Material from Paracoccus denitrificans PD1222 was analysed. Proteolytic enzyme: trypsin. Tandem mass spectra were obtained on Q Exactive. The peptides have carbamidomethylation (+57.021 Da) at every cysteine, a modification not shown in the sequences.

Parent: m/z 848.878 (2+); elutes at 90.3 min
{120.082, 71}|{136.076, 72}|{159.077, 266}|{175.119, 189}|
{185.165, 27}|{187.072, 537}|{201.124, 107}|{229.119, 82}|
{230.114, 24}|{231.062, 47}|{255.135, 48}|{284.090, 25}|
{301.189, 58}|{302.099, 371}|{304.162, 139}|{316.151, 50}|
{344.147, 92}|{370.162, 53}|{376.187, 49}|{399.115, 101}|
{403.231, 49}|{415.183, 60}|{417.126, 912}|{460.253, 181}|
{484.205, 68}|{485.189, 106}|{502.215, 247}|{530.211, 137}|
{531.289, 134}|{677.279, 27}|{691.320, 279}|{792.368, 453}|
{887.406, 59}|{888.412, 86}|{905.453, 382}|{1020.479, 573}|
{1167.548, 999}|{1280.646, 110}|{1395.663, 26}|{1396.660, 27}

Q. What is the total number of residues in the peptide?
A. 15 residues.

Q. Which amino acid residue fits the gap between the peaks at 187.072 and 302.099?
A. Delta = 115.027; match: aspartate (D) (residue mass 115.027).

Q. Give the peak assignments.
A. 120.082 is F immonium; 159.077 is a2; 175.119 is y1; 187.072 is b2; 201.124 is int. DI-CO; 229.119 is int. DI; 231.062 is int. DD; 284.090 is b3-H2O; 302.099 is b3; 304.162 is y2; 344.147 is int. DDI; 376.187 is int. DIF; 399.115 is b4-H2O; 403.231 is y3; 415.183 is int. ADDI; 417.126 is b4; 460.253 is y4; 502.215 is a5; 530.211 is b5; 531.289 is y5; 677.279 is b6; 691.320 is y6; 792.368 is y7; 905.453 is y8; 1020.479 is y9; 1167.548 is y10; 1395.663 is y12; 1396.660 is y12 isotope

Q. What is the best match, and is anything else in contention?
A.
#1 DADDIFDLTCAGVER, very high

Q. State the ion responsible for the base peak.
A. m/z 1167.548 is y10: the last 10 residues (FDLTCAGVER), charge 1+.

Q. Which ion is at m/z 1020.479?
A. The peak at m/z 1020.479 is y9: the last 9 residues (DLTCAGVER), charge 1+.